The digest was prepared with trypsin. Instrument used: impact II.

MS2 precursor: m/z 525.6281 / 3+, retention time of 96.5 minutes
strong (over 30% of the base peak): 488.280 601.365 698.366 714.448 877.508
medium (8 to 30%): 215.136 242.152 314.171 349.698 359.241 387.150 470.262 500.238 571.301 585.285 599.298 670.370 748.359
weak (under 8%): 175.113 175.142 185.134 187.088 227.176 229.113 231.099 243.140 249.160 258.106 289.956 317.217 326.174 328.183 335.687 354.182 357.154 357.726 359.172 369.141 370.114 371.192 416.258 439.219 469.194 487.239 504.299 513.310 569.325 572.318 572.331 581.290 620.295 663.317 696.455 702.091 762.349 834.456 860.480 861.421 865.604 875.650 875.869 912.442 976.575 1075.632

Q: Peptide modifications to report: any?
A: No.

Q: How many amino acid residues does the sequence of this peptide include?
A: Peptide length = 13 residues.

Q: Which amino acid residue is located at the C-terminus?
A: That is arginine (R).

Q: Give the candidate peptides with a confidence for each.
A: IQEEVVYLLEALR - 99%

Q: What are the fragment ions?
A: [(359.241, "y3"), (488.280, "y4"), (601.365, "y5"), (714.448, "y6"), (357.726, "y6++"), (877.508, "y7"), (976.575, "y8"), (1075.632, "y9"), (242.152, "b2"), (371.192, "b3"), (500.238, "b4"), (599.298, "b5"), (698.366, "b6"), (861.421, "b7"), (470.262, "y4-H2O"), (860.480, "y7-NH3"), (581.290, "b5-H2O"), (571.301, "a5"), (670.370, "a6"), (227.176, "internal LL"), (258.106, "internal QE"), (314.171, "internal LEA"), (328.183, "internal EVV"), (369.141, "internal QEE-H2O"), (387.150, "internal QEE")]

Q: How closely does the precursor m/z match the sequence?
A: The m/z should be 525.6311 in theory, so the error is -5.8 ppm.

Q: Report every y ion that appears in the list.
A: y3, y4, y5, y6, y7, y8 and y9.